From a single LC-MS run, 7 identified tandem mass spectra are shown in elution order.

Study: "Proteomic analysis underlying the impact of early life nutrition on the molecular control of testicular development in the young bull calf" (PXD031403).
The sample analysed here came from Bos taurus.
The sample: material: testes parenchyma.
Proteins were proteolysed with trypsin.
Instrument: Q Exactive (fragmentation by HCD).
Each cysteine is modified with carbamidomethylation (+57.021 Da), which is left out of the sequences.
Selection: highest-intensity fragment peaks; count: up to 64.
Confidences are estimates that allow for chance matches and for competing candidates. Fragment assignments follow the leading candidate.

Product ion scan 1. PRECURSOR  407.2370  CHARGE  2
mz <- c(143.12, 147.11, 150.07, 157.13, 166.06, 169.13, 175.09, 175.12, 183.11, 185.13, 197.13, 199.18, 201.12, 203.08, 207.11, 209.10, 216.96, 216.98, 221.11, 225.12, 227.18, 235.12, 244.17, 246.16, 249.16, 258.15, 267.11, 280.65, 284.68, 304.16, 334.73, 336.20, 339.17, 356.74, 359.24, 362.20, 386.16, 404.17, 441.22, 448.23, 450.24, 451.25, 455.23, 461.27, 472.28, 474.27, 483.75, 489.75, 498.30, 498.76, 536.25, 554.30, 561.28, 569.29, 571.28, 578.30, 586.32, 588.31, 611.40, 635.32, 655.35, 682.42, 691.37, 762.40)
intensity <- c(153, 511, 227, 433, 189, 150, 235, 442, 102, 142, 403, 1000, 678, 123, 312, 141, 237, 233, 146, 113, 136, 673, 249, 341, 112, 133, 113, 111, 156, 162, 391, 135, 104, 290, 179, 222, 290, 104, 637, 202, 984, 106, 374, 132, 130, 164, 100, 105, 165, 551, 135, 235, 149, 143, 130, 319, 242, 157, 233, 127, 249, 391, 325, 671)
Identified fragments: 147.11: y1 +K, 498.30: y4 +THL, 682.42: y6 +AI, 203.08: b2 +MA, 175.09: a2
Sequences that fit:
1. MAITHLK | probable, 90%
Mass error: +2.0 ppm
Explained intensity: 8%
Bond coverage: 4 of 6
Species: Bos taurus
Observed mass: 812.459 Da

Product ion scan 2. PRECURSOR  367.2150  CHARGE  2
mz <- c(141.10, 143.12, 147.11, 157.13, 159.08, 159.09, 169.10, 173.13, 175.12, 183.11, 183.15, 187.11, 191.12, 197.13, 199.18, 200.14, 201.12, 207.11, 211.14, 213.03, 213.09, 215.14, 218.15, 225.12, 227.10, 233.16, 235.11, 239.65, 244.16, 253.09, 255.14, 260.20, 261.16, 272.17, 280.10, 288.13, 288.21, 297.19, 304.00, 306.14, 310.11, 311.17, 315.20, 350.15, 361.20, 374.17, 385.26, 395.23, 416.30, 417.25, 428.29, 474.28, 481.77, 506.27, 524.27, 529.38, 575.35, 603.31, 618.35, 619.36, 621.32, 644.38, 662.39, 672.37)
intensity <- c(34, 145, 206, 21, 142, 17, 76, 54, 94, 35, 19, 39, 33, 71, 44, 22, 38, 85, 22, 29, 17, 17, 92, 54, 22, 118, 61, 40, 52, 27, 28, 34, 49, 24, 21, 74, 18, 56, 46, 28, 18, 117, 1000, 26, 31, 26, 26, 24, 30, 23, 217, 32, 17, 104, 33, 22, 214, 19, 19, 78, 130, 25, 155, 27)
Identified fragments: 147.11: y1 +K, 218.15: y2 +A, 315.20: y3 +P, 428.29: y4 +L, 575.35: y5 +F, 662.39: y6 +S, 159.08: b2 +AS, 306.14: b3 +F, 200.14: y2-H2O, 201.12: y2-NH3, 297.19: y3-H2O, 644.38: y6-H2O, 288.13: b3-H2O, 141.10: internal-PA-CO, 169.10: internal-PA, 183.15: internal-LP-CO, 207.11: internal-SF-CO, 211.14: internal-LP, 233.16: internal-FL-CO, 235.11: internal-SF, 261.16: internal-FL
Sequences that fit:
1. ASFLPAK | confident, 99%
Mass error: -2.1 ppm
Explained intensity: 60%
Bond coverage: 6 of 6
Species: Bos taurus
Observed mass: 732.415 Da

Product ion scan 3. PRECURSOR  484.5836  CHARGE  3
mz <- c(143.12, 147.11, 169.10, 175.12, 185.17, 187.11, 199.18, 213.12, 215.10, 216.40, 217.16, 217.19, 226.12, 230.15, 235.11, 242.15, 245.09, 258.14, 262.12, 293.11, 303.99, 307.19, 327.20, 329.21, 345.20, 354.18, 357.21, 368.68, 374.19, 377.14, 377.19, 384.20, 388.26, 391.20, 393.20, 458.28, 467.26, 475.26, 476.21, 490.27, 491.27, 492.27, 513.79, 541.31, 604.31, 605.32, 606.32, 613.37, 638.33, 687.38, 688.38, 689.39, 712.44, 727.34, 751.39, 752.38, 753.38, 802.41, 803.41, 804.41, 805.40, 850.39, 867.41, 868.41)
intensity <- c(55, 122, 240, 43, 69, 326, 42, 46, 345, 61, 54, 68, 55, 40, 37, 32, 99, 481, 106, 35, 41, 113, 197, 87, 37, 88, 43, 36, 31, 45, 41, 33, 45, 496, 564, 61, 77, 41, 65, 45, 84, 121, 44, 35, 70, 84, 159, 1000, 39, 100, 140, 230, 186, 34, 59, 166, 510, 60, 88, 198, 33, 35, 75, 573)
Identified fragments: 175.12: y1 +R, 689.39: y6, 345.20: y6²⁺, 458.28: y8²⁺ +LI, 850.39: b7, 513.79: y9-H2O²⁺
Sequences that fit:
1. EDYELISTKPTR | probable, 90%
Mass error: -1.0 ppm
Explained intensity: 5%
Bond coverage: 4 of 11
Species: Bos taurus
Observed mass: 1450.729 Da
Likely co-fragmented peptide: VDFNVPM[Oxidation]K, charge 2, m/z 483.24; its peaks: 147.11: y1, 215.10: b2, 391.20: y3, 476.21: b4, 490.27: y4, 604.31: y5

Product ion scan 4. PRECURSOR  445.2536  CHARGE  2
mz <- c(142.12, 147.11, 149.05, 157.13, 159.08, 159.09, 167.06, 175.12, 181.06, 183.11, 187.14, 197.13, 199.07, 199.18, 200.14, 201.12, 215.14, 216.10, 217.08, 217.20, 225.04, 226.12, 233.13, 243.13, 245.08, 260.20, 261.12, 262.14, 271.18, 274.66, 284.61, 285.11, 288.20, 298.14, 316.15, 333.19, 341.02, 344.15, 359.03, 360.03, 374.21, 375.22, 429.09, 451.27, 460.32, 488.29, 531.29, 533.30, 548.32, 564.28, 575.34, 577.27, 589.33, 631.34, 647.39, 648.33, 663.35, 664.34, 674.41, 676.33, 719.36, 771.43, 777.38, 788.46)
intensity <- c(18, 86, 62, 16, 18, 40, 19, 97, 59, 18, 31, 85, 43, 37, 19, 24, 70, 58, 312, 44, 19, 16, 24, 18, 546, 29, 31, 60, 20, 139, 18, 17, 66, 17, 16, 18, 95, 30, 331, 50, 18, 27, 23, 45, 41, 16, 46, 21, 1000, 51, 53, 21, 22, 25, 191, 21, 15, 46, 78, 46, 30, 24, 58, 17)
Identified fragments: 147.11: y1 +K, 260.20: y2 +L, 460.32: y4 +SL, 575.34: y5 +D, 674.41: y6 +V, 788.46: y7 +N, 216.10: b2 +TN, 771.43: y7-NH3, 199.07: b2-NH3, 298.14: b3-NH3
Sequences that fit:
1. TNVDSLLK | probable, 90%
Mass error: +1.1 ppm
Explained intensity: 10%
Bond coverage: 6 of 7
Species: Bos taurus
Observed mass: 888.493 Da
Likely co-fragmented peptide: DEVPYLR, charge 2, m/z 446.23; its peaks: 175.12: y1, 245.08: b2, 288.20: y2, 344.15: b3, 451.27: y3, 548.32: y4, 647.39: y5

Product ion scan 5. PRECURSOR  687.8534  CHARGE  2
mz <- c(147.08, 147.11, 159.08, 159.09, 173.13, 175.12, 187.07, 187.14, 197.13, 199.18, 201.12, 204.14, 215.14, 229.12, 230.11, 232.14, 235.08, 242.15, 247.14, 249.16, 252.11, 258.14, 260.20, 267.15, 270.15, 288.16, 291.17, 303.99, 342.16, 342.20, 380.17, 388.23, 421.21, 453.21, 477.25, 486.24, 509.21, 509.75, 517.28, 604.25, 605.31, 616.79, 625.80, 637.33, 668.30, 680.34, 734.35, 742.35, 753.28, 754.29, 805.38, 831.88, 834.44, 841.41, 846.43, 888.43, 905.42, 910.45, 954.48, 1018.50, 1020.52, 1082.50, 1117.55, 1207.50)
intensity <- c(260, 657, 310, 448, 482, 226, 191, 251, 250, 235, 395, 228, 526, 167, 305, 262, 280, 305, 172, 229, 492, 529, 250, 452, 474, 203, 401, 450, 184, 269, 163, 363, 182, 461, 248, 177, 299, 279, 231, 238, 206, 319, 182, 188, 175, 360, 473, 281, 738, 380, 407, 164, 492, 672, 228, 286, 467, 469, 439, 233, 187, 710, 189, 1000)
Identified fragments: 147.11: y1 +K, 742.35: y6, 841.41: y7 +V, 954.48: y8 +I, 1117.55: y9 +Y, 258.14: b3 +SGL, 421.21: b4 +Y, 201.12: y2-NH3
Sequences that fit:
1. SGLYIVTEYMAK | probable, 90%
Mass error: +1.6 ppm
Explained intensity: 15%
Bond coverage: 5 of 11
Species: Bos taurus
Observed mass: 1373.692 Da

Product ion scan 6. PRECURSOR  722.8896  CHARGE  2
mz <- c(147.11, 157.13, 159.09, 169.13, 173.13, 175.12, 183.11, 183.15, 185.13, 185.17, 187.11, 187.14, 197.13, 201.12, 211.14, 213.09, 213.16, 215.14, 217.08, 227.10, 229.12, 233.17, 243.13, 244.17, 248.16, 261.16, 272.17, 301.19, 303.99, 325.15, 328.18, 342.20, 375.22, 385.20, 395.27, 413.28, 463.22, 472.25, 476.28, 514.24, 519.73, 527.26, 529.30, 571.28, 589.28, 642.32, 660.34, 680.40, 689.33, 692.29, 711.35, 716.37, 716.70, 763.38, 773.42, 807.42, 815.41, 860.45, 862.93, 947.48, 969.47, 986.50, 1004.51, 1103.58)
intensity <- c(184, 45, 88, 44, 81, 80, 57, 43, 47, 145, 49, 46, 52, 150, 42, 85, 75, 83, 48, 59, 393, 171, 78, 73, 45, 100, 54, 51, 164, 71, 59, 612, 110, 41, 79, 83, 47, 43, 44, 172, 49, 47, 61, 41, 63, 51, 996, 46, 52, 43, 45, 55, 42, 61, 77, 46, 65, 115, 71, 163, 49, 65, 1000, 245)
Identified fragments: 147.11: y1 +K, 375.22: y3 +LD, 660.34: y6 +PGM, 773.42: y7 +I, 860.45: y8 +S, 947.48: y9 +S, 1004.51: y10 +G, 1103.58: y11 +V, 229.12: b2 +ID, 342.20: b3 +L, 986.50: y10-H2O, 201.12: a2, 183.15: internal-IP-CO, 185.17: internal-LV-CO, 211.14: internal-IP, 213.16: internal-LV, 328.18: internal-DLV
Sequences that fit:
1. IDLVGSSIPGMLDK | confident, 99%
Mass error: +0.2 ppm
Explained intensity: 59%
Bond coverage: 9 of 13
Species: Bos taurus
Observed mass: 1443.765 Da

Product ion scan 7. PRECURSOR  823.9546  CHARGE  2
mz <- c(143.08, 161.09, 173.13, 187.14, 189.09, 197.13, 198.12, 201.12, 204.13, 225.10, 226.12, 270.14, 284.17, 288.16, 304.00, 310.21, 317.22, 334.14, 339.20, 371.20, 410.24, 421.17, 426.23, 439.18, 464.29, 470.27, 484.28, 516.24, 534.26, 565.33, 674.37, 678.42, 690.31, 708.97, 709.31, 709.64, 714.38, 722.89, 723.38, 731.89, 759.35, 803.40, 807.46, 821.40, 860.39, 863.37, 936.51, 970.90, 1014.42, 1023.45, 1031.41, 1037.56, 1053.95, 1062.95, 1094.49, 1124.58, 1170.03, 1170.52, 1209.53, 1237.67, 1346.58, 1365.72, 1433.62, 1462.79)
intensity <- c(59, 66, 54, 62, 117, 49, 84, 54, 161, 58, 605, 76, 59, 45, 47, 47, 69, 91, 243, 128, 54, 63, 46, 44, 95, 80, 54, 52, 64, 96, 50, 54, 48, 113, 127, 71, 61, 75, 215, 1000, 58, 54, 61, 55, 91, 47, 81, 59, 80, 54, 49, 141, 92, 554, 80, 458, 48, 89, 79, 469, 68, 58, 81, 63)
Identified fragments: 204.13: y2 +GK, 317.22: y3 +L, 464.29: y4 +F, 565.33: y5 +T, 678.42: y6 +L, 807.46: y7 +E, 936.51: y8 +E, 1037.56: y9 +T, 1124.58: y10 +S, 1237.67: y11 +L, 1365.72: y12 +Q, 1462.79: y13 +P, 731.89: y13²⁺, 410.24: b4, 674.37: y12-H2O²⁺, 722.89: y13-H2O²⁺, 723.38: y13-NH3²⁺, 161.09: internal-ST-CO, 173.13: internal-LS-CO, 189.09: internal-ST, 198.12: internal-PQ-CO, 201.12: internal-LS, 226.12: internal-PQ, 339.20: internal-PQL, 426.23: internal-PQLS
Sequences that fit:
1. LAPQLSTEELTFLGK | confident, 99%
Mass error: +1.2 ppm
Explained intensity: 59%
Bond coverage: 12 of 14
Species: Bos taurus
Observed mass: 1645.895 Da